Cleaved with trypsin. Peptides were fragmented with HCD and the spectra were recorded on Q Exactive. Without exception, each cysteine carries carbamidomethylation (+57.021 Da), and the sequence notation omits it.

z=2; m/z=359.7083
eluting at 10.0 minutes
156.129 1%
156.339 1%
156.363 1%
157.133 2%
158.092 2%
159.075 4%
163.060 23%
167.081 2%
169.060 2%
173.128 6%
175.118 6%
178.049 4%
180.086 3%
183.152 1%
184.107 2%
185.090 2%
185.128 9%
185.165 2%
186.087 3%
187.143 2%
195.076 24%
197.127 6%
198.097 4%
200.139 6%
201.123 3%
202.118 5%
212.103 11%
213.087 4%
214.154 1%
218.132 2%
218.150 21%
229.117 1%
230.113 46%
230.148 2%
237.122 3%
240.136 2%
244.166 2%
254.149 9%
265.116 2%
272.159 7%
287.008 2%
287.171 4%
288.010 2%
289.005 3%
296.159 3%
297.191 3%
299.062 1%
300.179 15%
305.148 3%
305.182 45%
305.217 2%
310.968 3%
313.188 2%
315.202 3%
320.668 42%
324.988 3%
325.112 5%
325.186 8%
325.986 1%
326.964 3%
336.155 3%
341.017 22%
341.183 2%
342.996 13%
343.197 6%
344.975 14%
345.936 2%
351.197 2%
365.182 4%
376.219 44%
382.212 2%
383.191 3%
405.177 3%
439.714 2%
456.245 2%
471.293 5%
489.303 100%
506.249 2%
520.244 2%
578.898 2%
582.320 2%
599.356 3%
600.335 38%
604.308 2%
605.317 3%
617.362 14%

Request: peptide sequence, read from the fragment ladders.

Neutral mass 717.402 Da (precursor m/z 359.7083, 2+).

The y series is read from the C-terminus and starts from water plus a proton (19.018):
y2 218.150: +199.132 = a gap consistent with A + K
y3 305.182: +87.032 = S
y4 376.219: +71.037 = A
y5 489.303: +113.084 = L/I
y6 617.362: +128.059 = Q
Whole peptide (MH+) minus the last y ion: 101.05 = T

b ions: N-terminus first, starting mass one proton (1.007):
b2 230.113: +229.106 = a gap consistent with Q + T
b3 343.197: +113.084 = L/I

Combined: TQLAS[199.132 Da]. These steps give only the mass of each gap. I and L are not distinguished.

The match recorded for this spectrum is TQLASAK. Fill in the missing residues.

AK accounts for the 199.132 gap (calc. 199.132).
The whole peptide comes to 717.402 Da, against 717.402 measured.

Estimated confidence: 99%
Annotated peaks:
157.133 internal LA-CO
159.075 internal AS
185.128 internal LA
200.139 y(2)-H2O+
201.123 y(2)-NH3+
202.118 a(2)+
212.103 b(2)-H2O+
213.087 b(2)-NH3+
218.150 y(2)+
230.113 b(2)+
254.149 internal LAS-H2O
272.159 internal LAS
287.171 y(3)-H2O+
300.179 y(6)-H2O++
305.182 y(3)+
313.188 internal QLA
315.202 a(3)+
325.186 b(3)-H2O+
343.197 b(3)+
351.197 precursor-NH3++
376.219 y(4)+
471.293 y(5)-H2O+
489.303 y(5)+
599.356 y(6)-H2O+
600.335 y(6)-NH3+
617.362 y(6)+